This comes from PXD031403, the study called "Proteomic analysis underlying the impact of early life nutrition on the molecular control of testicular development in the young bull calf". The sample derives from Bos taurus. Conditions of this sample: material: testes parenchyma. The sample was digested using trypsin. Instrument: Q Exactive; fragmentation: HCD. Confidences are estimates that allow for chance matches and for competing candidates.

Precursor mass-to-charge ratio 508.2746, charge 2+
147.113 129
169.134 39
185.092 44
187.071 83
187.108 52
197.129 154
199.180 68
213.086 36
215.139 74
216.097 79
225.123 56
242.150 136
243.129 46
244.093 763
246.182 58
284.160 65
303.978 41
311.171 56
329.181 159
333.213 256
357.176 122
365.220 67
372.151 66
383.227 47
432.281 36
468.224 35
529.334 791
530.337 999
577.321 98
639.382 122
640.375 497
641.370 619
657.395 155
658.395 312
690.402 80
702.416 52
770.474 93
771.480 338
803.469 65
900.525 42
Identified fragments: y1 at 147.113, y6 at 702.416, y7 at 803.469, y8 at 900.525, b2 at 213.086, a2 at 185.092
Plausible peptides:
1. DPTNIQLSK (fairly confident, 90%)
Molecular formula: C43H74N12O16; Backbone bonds with an ion: 4 of 8; From protein: Spectrin alpha chain, non-erythrocytic 1 (SPTAN1, A0A3Q1N827); Protein positions: 1581-1589; Species: Bos taurus; Residues the ladder does not order: N4-S8
Another precursor seems to contribute: GGEIQPVSVK [z=2] - b3 at 244.093, y2 at 246.182, y3 at 333.213, b4 at 357.176, y4 at 432.281, y5 at 529.334, y6 at 657.395, y7 at 770.474